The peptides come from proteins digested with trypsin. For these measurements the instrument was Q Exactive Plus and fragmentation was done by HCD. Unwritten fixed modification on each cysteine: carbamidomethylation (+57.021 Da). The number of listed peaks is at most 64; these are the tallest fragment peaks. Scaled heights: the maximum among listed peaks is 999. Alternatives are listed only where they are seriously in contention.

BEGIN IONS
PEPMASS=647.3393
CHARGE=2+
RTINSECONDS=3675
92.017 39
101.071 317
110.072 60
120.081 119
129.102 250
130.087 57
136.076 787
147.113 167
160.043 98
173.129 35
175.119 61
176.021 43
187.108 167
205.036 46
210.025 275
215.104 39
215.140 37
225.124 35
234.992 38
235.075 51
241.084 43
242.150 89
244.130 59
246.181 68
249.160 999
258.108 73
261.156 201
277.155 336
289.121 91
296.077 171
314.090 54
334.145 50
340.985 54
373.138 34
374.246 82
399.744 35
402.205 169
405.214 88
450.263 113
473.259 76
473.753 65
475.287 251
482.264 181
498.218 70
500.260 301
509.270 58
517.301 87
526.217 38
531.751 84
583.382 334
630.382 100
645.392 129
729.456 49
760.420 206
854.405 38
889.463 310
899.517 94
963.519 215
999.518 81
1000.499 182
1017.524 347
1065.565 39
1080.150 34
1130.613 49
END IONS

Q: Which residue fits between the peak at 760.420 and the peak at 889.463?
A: The spacing comes out at 129.043. That corresponds to glutamate (E), residue mass 129.043.

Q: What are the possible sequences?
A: {"YLQEDGITLNK": "99%"}

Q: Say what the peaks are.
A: {"101.071": "Q immonium", "129.102": "y1-H2O", "130.087": "y1-NH3", "136.076": "Y immonium", "147.113": "y1", "215.140": "internal-IT", "242.150": "internal-LQ", "244.130": "y2-NH3", "249.160": "a2", "258.108": "internal-QE", "261.156": "y2", "277.155": "b2", "373.138": "internal-QED", "405.214": "b3", "475.287": "y4", "500.260": "y9-H2O^2", "509.270": "y9^2", "645.392": "y6", "760.420": "y7", "889.463": "y8", "999.518": "y9-H2O", "1000.499": "y9-NH3", "1017.524": "y9", "1130.613": "y10"}

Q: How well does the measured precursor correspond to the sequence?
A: The m/z calculates to 647.3379, so the error is +2.2 ppm.